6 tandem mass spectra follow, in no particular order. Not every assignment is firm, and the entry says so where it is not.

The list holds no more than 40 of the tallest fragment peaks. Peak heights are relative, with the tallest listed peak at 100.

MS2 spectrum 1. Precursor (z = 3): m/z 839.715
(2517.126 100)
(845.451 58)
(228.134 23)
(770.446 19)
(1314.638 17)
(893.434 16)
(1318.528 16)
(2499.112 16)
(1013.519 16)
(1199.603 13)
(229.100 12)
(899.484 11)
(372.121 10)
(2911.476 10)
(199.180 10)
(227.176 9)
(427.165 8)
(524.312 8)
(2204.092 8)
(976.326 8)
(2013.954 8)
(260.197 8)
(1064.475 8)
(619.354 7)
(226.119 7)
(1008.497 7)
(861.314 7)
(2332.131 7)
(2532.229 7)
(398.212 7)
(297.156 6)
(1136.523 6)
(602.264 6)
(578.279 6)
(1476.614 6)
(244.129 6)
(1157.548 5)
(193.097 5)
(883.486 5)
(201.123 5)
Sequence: C[Pyro-carbamidomethyl]IDMDKDDKVDWNEFVTYLK - 70%
Identified fragments: y2 = 260.20; y4 = 524.31; y6 = 770.45; y7 = 899.48; y8 = 1013.52; y9 = 1199.60; y10 = 1314.64; b3 = 372.12; b7 = 861.31; b8 = 976.33; b10++ = 602.26; b11 = 1318.53; a2 = 229.10; p = 2517.13

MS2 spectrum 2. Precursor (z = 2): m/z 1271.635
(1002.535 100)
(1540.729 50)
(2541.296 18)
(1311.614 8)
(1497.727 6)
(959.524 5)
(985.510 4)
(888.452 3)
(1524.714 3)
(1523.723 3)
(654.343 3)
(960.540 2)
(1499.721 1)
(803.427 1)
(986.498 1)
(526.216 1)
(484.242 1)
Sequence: AMC[Carbamidomethyl]ARLALRSVPYYSFGLSYSK at M+2 - 60%
Identified fragments: y4 = 484.24; y6 = 654.34; y8 = 888.45; y11 = 1311.61; y13 = 1497.73

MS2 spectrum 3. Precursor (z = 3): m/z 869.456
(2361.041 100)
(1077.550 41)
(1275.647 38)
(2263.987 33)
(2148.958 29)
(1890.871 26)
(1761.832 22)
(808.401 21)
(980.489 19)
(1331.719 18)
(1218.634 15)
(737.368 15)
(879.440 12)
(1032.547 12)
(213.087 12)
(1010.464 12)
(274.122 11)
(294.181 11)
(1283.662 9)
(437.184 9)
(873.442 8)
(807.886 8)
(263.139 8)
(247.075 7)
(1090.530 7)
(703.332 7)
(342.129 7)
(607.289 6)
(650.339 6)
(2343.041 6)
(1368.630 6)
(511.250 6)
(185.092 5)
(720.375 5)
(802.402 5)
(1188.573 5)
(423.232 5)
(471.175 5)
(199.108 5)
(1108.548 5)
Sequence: KFFPGIQDVWLPTPSWGNHGPIL - 90%
Modified residues: none; Specificity: one end was not made by the enzyme; Residues the ladder does not order: K1-F3, P4-V9, P12-T13, S15-L23
Identified fragments: y9 = 980.49; y10 = 1077.55; y12 = 1275.65; b3 = 423.23; b9 = 1032.55; b10 = 1218.63; b11 = 1331.72; int(PGIQD) = 511.25

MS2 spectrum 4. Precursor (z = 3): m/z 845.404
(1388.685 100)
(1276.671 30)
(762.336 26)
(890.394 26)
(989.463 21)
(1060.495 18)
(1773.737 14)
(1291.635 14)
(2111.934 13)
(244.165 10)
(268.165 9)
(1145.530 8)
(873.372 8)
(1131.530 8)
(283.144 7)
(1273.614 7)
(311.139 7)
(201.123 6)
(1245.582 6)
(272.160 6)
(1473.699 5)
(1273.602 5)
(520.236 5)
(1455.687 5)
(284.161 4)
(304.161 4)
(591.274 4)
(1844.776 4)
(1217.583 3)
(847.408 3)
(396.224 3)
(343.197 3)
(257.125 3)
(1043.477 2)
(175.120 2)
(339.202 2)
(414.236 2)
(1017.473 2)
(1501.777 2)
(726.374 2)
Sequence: TVAAATQTLC[Carbamidomethyl]EAANAAVQGNASEER at M+1 - 99%
Modified residues: carbamidomethylation on C10; Residues the ladder does not order: T1-V2, T6-A12, G19-N20, S22-E23
Identified fragments: y1 = 175.12; y2 = 304.16; y4 = 520.24; y5 = 591.27; y7 = 762.34; y8 = 890.39; y9 = 989.46; y10 = 1060.50; y11 = 1131.53; y12 = 1245.58; b2 = 201.12; b3 = 272.16; b4 = 343.20; b5 = 414.24; b12 = 1217.58; b15 = 1473.70; y8-NH3 = 873.37; y10-NH3 = 1043.48; b5-H2O = 396.22; b8-H2O = 726.37; b15-H2O = 1455.69; a3 = 244.17; int(AAN) = 257.13

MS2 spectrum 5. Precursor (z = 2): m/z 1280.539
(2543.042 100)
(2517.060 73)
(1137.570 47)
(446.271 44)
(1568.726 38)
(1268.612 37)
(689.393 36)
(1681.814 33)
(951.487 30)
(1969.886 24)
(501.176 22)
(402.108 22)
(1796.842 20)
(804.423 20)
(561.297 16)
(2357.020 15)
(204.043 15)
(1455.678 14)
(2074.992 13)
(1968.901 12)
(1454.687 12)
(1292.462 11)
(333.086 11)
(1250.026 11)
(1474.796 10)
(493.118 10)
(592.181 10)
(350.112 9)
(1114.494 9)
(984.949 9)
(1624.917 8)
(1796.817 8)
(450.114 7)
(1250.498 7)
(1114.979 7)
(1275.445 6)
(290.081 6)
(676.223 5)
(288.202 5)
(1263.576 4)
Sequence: [Carbamyl]-C[Carbamidomethyl]EC[Carbamidomethyl]VGDDINWMWFDKDGTLR - 90%
Modified residues: carbamylation on the N-terminus, carbamidomethylation on C1 and carbamidomethylation on C3; Residues the ladder does not order: G5-D6, G17-T18, L19-R20
Identified fragments: y2 = 288.20; y4 = 446.27; y5 = 561.30; y6 = 689.39; y7 = 804.42; y8 = 951.49; y9 = 1137.57; y10 = 1268.61; y11 = 1454.69; y12 = 1568.73; y13 = 1681.81; y14 = 1796.84; y16 = 1968.90; y16++ = 984.95; y18++ = 1114.49; y19 = 2357.02; b1 = 204.04; b2 = 333.09; b3 = 493.12; b4 = 592.18; b10 = 1292.46; b10-NH3 = 1275.45; int(EC[Carbamidomethyl]) = 290.08; y11 13C = 1455.68

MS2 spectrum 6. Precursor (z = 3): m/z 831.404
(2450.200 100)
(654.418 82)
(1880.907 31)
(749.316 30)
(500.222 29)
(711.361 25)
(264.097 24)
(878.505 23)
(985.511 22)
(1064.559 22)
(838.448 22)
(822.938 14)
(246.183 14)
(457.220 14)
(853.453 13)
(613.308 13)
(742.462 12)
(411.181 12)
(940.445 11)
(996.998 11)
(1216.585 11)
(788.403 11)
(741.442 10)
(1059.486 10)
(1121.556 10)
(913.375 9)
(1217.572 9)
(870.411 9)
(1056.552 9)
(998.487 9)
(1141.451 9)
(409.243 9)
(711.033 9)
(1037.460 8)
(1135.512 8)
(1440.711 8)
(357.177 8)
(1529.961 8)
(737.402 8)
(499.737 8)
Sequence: [Carbamyl]-YGVHISNNSYYLC[Carbamidomethyl]HSPPTIVK - 35%
Identified fragments: y2 = 246.18; y6 = 654.42; y7 = 741.44; y8 = 878.51; y16++ = 940.45; y17++ = 997.00; b2 = 264.10; b4 = 500.22; b5 = 613.31; int(PPTI) = 409.24; int(LC[Carbamidomethyl]H) = 411.18

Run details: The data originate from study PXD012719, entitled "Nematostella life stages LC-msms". The sample under study is from Nematostella vectensis. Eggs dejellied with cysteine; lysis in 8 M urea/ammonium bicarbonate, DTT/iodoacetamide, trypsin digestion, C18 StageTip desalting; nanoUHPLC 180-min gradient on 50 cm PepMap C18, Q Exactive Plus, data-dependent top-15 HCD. Protease for the digest: trypsin. Multiply charged fragments may be listed at their singly charged m/z, since the data were charge-deconvoluted.